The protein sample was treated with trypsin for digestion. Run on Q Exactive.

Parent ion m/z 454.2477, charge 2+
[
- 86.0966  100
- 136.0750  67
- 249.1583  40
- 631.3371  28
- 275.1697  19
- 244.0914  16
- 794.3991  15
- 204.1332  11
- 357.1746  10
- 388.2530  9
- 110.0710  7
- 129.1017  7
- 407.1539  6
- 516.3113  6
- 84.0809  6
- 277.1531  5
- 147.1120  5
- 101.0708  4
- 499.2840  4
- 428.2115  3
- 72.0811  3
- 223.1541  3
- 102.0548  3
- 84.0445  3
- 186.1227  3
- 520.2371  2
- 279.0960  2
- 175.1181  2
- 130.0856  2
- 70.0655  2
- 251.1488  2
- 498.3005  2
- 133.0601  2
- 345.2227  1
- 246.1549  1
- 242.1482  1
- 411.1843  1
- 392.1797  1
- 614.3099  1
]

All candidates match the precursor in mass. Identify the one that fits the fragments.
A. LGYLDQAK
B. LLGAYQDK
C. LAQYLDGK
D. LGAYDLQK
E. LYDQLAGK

E fits best. How many b and y ions match? 2 for A, 2 for B, 3 for C, 6 for D and 10 for E.

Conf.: very high, 99%
Fragment ions:
imm(Q-NH3)	84.0445
imm(K-NH3)	84.0809
imm(L/I)	86.0966
imm(Q)	101.0708
y1-H2O	129.1017
y1-NH3	130.0856
imm(Y)	136.0750
y1	147.1120
y2-H2O	186.1227
y2	204.1332
int QL	242.1482
int DQ	244.0914
a2	249.1583
y3	275.1697
b2	277.1531
int YD	279.0960
int DQL	357.1746
y4	388.2530
b3	392.1797
int YDQ	407.1539
int DQLA	428.2115
y5-NH3	499.2840
y5	516.3113
b4	520.2371
y6-NH3	614.3099
y6	631.3371
y7	794.3991